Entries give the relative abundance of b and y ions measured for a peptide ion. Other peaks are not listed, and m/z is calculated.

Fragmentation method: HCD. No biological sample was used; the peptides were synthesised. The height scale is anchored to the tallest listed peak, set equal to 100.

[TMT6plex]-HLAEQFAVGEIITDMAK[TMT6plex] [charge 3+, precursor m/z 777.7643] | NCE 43
240.660 5 b2 2+
276.179 7 b3 2+
340.700 13 b4 2+
367.229 23 b1
376.276 34 y1
404.729 100 b5 2+
447.313 31 y2
478.264 51 b6 2+
480.313 18 b2
513.782 29 b7 2+
551.350 21 b3
563.316 2 b8 2+
578.353 29 y3
591.827 2 b9 2+
656.348 2 b10 2+
680.393 27 b4
693.380 15 y4
794.428 24 y5
808.451 35 b5
907.512 11 y6
955.520 13 b6
1020.596 3 y7
1026.557 14 b7
1125.625 4 b8
1182.647 2 b9
1206.660 2 y9
1311.689 3 b10

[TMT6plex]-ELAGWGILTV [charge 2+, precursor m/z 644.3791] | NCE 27
118.086 3 y1
219.134 69 y2
332.218 13 y3
359.213 2 b1
445.302 1 y4
472.297 2 b2
502.324 1 y5
543.334 7 b3
600.355 8 b4
786.435 20 b5
843.456 92 b6
929.545 2 y9
956.540 100 b7
1069.624 42 b8

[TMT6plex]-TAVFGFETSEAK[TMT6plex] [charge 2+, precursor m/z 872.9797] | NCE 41
331.218 51 b1
376.276 42 y1
402.255 100 b2
447.313 40 y2
501.323 71 b3
576.355 11 y3
648.392 24 b4
663.387 18 y4
705.413 23 b5
764.435 18 y5
852.482 11 b6
893.478 11 y6
981.524 11 b7
1040.546 6 y7
1082.572 6 b8
1097.568 17 y8
1169.604 3 b9
1244.636 13 y9
1298.647 4 b10
1343.704 4 y10
1369.684 2 b11
1414.742 2 y11

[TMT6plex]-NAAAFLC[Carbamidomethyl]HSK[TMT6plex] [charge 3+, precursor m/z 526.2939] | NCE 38
300.687 31 y3 2+
344.213 6 b1
376.276 32 y1
380.702 16 y4 2+
415.250 11 b2
437.244 5 y5 2+
463.308 100 y2
486.287 29 b3
510.779 2 y6 2+
557.324 92 b4
557.787 1 b8 2+
581.816 1 y8 2+
600.367 44 y3
617.334 2 y9 2+
704.393 77 b5
760.397 24 y4
817.477 26 b6
873.481 4 y5
977.508 9 b7
1020.550 1 y6

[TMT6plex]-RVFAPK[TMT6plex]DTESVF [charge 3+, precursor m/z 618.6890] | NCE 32
166.086 38 y1
193.639 3 b1 2+
265.155 10 y2
316.708 3 b3 2+
352.226 5 b4 2+
386.271 3 b1
579.382 5 b6 2+
636.895 64 b7 2+
687.419 13 b8 2+
703.445 8 b4
751.940 59 b9 2+
795.456 100 b10 2+
844.990 26 b11 2+
1151.615 5 y8
1222.652 3 y9

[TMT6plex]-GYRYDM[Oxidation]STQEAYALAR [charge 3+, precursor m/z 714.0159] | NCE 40
175.119 100 y1
246.156 14 y2
287.192 8 b1
303.682 34 b3 2+
385.213 5 b4 2+
430.277 25 y4
442.727 97 b5 2+
450.255 20 b2
593.341 27 y5
606.356 3 b3
610.284 6 b8 2+
664.378 51 y6
738.835 30 b10 2+
769.419 3 b4
774.354 20 b11 2+
793.420 38 y7
855.885 7 b12 2+
884.446 11 b5
921.479 37 y8
1022.527 34 y9
1109.559 26 y10
1118.514 6 b7

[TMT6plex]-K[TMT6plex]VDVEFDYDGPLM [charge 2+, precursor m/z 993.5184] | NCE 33
150.058 1 y1
263.142 8 y2
360.195 22 y3
417.217 10 y4
587.428 12 b1
588.855 13 b6 2+
646.369 98 b7 2+
686.497 5 b2
727.900 16 b8 2+
785.414 100 b9 2+
801.523 28 b3
813.924 96 b10 2+
862.451 28 b11 2+
900.592 7 b4
918.993 13 b12 2+
1029.635 14 b5
1176.703 5 b6
1291.730 23 b7
1454.793 5 b8
1569.820 12 b9
1626.842 10 b10

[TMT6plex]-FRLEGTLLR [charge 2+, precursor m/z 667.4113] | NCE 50
175.119 100 y1
288.203 6 y2
377.239 14 b1
388.237 5 b4 2+
416.748 3 b5 2+
467.271 4 b6 2+
533.340 6 b2
559.356 12 y5
646.424 2 b3
688.399 4 y6
775.466 4 b4
801.483 5 y7
832.488 3 b5
933.536 3 b6

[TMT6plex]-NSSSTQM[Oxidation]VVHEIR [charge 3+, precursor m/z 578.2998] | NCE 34
175.119 23 y1
277.656 36 y4 2+
288.203 49 y2
327.190 17 y5 2+
376.724 8 y6 2+
417.246 27 y3
431.245 10 b2
450.242 6 y7 2+
518.277 34 b3
554.305 100 y4
605.309 41 b4
653.373 87 y5
658.827 5 b10 2+
706.357 41 b5
723.348 12 b11 2+
752.441 44 y6
834.415 41 b6
899.477 18 y7
981.451 17 b7
1080.519 8 b8
1179.588 4 b9

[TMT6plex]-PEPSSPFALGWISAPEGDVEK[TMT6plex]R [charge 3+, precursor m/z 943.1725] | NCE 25
175.119 28 y1
266.692 56 y2 2+
331.213 6 y3 2+
380.748 89 y4 2+
438.261 6 y5 2+
456.266 100 b2
466.772 54 y6 2+
532.377 18 y2
579.819 92 y8 2+
615.338 37 y9 2+
640.350 17 b4
658.854 49 y10 2+
715.396 31 y11 2+
727.382 62 b5
760.488 24 y4
808.436 24 y12 2+
836.946 28 y13 2+
893.488 17 y14 2+
932.536 20 y6

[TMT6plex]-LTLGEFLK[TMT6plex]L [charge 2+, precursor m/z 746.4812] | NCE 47
343.254 100 b1
444.302 82 b2
489.360 51 y2
557.386 25 b3
602.444 17 y3
614.407 31 b4
743.450 62 b5
749.512 12 y4
878.555 3 y5
890.518 23 b6
935.576 11 y6
1003.603 6 b7
1048.660 4 y7
1149.708 5 y8

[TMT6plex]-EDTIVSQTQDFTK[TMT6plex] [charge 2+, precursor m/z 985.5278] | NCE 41
359.213 24 b1
376.276 31 y1
474.240 100 b2
477.323 22 y2
575.287 86 b3
624.392 30 y3
688.371 53 b4
739.419 9 y4
787.440 27 b5
867.477 5 y5
874.472 9 b6
968.525 7 y6
1002.531 5 b7
1096.584 1 y7
1103.578 2 b8
1183.616 5 y8
1282.684 2 y9
1346.664 3 b10

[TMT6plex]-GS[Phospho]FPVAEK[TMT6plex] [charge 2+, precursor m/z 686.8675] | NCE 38
287.192 58 b1
376.276 100 y1
386.742 3 y5 2+
454.190 14 b2
505.318 39 y2
576.355 72 y3
675.424 14 y4
772.477 88 y5
797.380 3 b5
868.417 1 b6
919.545 20 y6
997.459 1 b7

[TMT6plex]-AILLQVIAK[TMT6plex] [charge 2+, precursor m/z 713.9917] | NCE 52
301.207 100 b1
376.276 16 y1
414.291 67 b2
447.313 15 y2
527.375 45 b3
560.397 7 y3
640.460 14 b4
659.465 3 y4
768.518 10 b5